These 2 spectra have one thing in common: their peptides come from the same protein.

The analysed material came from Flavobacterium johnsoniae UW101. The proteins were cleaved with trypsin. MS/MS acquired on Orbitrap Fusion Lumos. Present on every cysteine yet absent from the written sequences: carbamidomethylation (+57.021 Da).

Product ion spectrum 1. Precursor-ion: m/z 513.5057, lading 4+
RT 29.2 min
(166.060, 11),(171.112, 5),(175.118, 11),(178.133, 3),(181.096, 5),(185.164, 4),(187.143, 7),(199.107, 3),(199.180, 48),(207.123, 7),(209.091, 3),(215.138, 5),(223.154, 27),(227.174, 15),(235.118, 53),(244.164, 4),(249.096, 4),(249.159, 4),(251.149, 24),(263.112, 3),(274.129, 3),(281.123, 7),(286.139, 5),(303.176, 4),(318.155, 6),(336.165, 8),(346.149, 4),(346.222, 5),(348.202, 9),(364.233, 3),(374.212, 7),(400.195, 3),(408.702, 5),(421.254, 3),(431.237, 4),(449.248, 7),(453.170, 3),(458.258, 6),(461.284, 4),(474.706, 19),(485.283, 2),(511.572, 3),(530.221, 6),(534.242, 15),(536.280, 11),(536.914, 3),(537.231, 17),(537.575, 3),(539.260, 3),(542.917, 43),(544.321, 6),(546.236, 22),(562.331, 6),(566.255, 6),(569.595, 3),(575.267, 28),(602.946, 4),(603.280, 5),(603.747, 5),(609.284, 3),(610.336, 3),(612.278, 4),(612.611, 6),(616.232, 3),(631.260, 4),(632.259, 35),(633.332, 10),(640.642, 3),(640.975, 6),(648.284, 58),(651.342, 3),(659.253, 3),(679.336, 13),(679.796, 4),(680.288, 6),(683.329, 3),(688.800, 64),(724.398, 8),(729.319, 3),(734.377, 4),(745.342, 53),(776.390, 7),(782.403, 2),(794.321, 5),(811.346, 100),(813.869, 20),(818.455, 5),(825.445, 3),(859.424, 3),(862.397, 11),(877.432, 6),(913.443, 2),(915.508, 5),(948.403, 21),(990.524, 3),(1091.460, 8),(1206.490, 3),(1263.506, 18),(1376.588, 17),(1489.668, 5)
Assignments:
* 175.118 = y1
* 303.176 = y2
* 374.212 = y3
* 534.242 = y4
* 648.284 = y5
* 811.346 = y6
* 948.403 = y7
* 474.706 = y7^2
* 1091.460 = y8
* 546.236 = y8^2
* 1206.490 = y9
* 603.747 = y9^2
* 1263.506 = y10
* 632.259 = y10^2
* 1376.588 = y11
* 688.800 = y11^2
* 1489.668 = y12
* 745.342 = y12^2
* 813.869 = y13^2
* 542.917 = y13^3
* 862.397 = y14^2
* 575.267 = y14^3
* 227.174 = b2
* 562.331 = b5
* 631.260 = y5-NH3
* 794.321 = y6-NH3
* 537.231 = y8-H2O^2
* 679.796 = y11-H2O^2
* 680.288 = y11-NH3^2
* 544.321 = b5-H2O
* 199.180 = a2
* 171.112 = int(LG)
* 181.096 = int(TP-H2O)
* 187.143 = int(LT-CO)
* 199.107 = int(TP)
* 207.123 = int(PH-CO)
* 215.138 = int(LT)
* 223.154 = int(HI-CO)
* 235.118 = int(PH)
* 251.149 = int(HI)
* 263.112 = int(E[Methyl]H-H2O)
* 281.123 = int(E[Methyl]H)
* 286.139 = int(LGD)
* 318.155 = int(TPH-H2O)
* 336.165 = int(TPH)
* 348.202 = int(PHI)
* 364.233 = int(HIL)
* 421.254 = int(HILG)
* 449.248 = int(LTPH)
* 453.170 = int(GDE[Methyl]H)
* 461.284 = int(PHIL)
* 633.332 = int(PHILGD)
Candidate peptides:
#1 ILTPHILGDE[Methyl]HYNCAQR [probable, 90%]

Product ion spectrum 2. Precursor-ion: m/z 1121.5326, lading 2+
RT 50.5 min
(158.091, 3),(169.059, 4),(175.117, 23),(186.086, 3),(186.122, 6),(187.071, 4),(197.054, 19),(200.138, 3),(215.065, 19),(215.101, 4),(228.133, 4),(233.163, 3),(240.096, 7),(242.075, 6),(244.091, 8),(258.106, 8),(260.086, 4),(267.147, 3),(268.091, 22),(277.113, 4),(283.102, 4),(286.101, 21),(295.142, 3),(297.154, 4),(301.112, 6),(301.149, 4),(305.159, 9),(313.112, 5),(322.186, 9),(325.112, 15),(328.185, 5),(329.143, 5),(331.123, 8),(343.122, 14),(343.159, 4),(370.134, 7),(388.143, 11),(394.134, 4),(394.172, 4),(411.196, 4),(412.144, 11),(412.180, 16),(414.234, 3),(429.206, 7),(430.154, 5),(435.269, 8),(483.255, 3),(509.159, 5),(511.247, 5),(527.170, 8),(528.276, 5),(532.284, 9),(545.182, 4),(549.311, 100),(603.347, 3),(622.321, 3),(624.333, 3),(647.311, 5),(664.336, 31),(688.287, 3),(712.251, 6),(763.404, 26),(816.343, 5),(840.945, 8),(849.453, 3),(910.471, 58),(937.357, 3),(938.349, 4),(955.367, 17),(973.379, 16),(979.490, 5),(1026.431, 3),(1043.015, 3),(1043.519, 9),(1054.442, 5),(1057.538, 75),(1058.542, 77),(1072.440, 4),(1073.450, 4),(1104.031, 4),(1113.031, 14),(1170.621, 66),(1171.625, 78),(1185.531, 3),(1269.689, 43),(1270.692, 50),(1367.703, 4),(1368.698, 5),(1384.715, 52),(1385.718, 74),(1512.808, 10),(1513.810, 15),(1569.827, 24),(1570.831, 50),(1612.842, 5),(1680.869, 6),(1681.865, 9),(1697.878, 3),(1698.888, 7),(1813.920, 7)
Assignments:
* 175.117 = y1
* 322.186 = y2
* 435.269 = y3
* 549.311 = y4
* 664.336 = y5
* 763.404 = y6
* 910.471 = y7
* 1057.538 = y8
* 1170.621 = y9
* 1269.689 = y10
* 1384.715 = y11
* 1512.808 = y12
* 1569.827 = y13
* 1697.878 = y14
* 849.453 = y14^2
* 1043.015 = y19^2
* 215.065 = b2
* 286.101 = b3
* 343.122 = b4
* 430.154 = b5
* 545.182 = b6
* 973.379 = b10
* 1072.440 = b11
* 1185.531 = b12
* 158.091 = y1-NH3
* 305.159 = y2-NH3
* 532.284 = y4-NH3
* 647.311 = y5-NH3
* 1680.869 = y14-NH3
* 197.054 = b2-H2O
* 268.091 = b3-H2O
* 325.112 = b4-H2O
* 412.144 = b5-H2O
* 527.170 = b6-H2O
* 712.251 = b8-H2O
* 955.367 = b10-H2O
* 1054.442 = b11-H2O
* 187.071 = a2
* 258.106 = a3
* 1113.031 = precursor-NH3^2
* 186.086 = int(QG)
* 186.122 = int(GK)
* 200.138 = int(NI-CO)
* 215.101 = int(DV)
* 228.133 = int(NI)
* 242.075 = int(GSD-H2O)
* 244.091 = int(DQ)
* 260.086 = int(GSD)
* 267.147 = int(FF-CO)
* 295.142 = int(FF)
* 301.112 = int(DQG)
* 301.149 = int(GKD)
* 313.112 = int(SDQ-H2O)
* 328.185 = int(DVL)
* 329.143 = int(VDN)
* 331.123 = int(SDQ)
* 343.159 = int(DNI)
* 388.143 = int(GSDQ)
* 429.206 = int(DQGK)
* 1058.542 = y8+i
* 1073.450 = b11+i
* 1171.625 = y9+i
* 1270.692 = y10+i
* 1385.718 = y11+i
* 1513.810 = y12+i
* 1681.865 = y14-NH3+i
Candidate peptides:
#1 [Acetyl]-DGAGSDQGKDVLFFVDNIFR [probable, 85%]

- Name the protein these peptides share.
  ATP synthase subunit beta (atpD, A5FLS1).

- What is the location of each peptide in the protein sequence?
  DGAGSDQGKDVLFFVDNIFR (267-286), ILTPHILGDEHYNCAQR (383-399).

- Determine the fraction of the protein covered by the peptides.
  Residue count: 37 covered of 503 total (7%).